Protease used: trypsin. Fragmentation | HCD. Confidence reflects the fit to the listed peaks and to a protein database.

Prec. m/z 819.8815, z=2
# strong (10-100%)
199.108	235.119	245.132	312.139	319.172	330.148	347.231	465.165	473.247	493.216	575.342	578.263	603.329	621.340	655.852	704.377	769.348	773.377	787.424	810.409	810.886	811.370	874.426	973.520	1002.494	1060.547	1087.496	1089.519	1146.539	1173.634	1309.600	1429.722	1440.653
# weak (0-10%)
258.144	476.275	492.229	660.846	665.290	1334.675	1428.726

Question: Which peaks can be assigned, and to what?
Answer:
b2: 199.108
b3-H2O: 312.139
y3: 319.172
b3: 330.148
b4: 493.216
y14^2: 769.348
y7: 773.377
precursor-NH3^2: 811.370
y8: 874.426
y9: 1002.494
y10: 1089.519
y11: 1146.539
y12: 1309.600
y13: 1440.653

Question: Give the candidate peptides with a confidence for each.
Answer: TPMYGSQTPLQ[Deamidated]DGSR
How sure: near certain

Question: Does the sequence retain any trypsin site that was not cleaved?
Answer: None.

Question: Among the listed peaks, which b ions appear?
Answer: b2, b3 and b4.